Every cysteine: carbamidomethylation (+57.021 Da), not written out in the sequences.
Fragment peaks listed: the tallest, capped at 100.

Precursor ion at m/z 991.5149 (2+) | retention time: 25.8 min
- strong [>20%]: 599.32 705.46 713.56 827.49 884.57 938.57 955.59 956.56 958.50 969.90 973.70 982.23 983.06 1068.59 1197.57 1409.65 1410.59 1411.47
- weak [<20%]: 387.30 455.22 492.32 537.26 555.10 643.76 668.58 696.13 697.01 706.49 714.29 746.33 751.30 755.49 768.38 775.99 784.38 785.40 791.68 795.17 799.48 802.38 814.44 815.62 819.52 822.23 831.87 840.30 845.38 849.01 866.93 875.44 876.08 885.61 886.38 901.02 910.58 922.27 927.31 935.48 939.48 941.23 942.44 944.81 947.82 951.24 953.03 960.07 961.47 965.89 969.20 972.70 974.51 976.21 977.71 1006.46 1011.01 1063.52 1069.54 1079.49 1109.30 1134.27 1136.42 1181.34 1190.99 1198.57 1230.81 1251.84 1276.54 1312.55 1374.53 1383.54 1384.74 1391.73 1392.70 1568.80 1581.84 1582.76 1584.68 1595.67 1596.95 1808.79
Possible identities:
1. TIAEGTPDEIKNNPDVIR	99%
Modified residues: none; Chemical formula: C84H140N24O31; Matched intensity: 48%; Bond coverage: 13 of 17; Measured neutral mass: 1981.015 Da; Order taken from the database: G5-T6, P14-D15, V16-R18
Matched peaks: 387.30 -> y3, 455.22 -> b5-NH3, 555.10 -> b6-H2O, 599.32 -> y5, 705.46 -> y12^2, 713.56 -> y6, 784.38 -> y14^2, 785.40 -> b8, 827.49 -> y7, 849.01 -> y15^2, 875.44 -> y16-H2O^2, 884.57 -> y16^2, 938.57 -> y8-NH3, 939.48 -> y8-NH3 13C, 941.23 -> y17^2, 955.59 -> y8, 956.56 -> y8 13C, 982.23 -> p-H2O^2, 1068.59 -> y9, 1069.54 -> y9 13C, 1197.57 -> y10, 1198.57 -> y10 13C, 1312.55 -> y11, 1383.54 -> b13, 1391.73 -> y12-H2O, 1392.70 -> y12-NH3, 1409.65 -> y12, 1410.59 -> y12 13C, 1595.67 -> b15

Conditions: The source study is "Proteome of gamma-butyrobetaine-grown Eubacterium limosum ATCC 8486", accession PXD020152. The origin of the sample is Eubacterium limosum. Recorded for this sample: strain: ATCC 8486; genome: CP019962.1; material: cells; treatment: gamma-butyrobetaine as growth substrate; dose: 50 mM; medium: defined anaerobic low salt medium. Protease used: trypsin. Data were collected on Orbitrap Fusion. Expect fragment mass errors of up to 0.5 m/z.